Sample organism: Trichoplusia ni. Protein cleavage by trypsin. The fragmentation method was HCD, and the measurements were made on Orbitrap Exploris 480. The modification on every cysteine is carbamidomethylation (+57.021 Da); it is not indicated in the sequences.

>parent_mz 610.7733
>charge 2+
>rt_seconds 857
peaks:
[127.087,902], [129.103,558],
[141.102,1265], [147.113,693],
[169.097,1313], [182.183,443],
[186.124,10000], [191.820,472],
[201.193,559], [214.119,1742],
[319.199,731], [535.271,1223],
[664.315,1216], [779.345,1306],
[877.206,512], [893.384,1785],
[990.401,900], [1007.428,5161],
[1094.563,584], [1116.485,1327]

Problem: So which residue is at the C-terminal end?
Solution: Lysine, symbol K.

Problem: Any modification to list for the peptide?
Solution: Negative.

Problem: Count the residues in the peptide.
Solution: The peptide is 11 residues long.

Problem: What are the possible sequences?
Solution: NVNNDESEATK
Assignment confidence: secure, 99%

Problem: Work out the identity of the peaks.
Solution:
147.113 → y(1)+
319.199 → y(3)+
535.271 → y(5)+
664.315 → y(6)+
779.345 → y(7)+
893.384 → y(8)+
1007.428 → y(9)+
214.119 → b(2)+
129.103 → y(1)-H2O+
990.401 → y(9)-NH3+
186.124 → a(2)+

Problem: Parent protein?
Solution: Uncharacterized protein LOC113496067 (LOC113496067, A0A7E5VRR3), residues 951 to 961.

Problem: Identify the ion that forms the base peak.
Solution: The m/z 186.124 peak is a(2)+, meaning the first 2 residues (NV), charge 1+, minus CO.

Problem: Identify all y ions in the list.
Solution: y1, y3, y5, y6, y7, y8 and y9.

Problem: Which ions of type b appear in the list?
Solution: b2.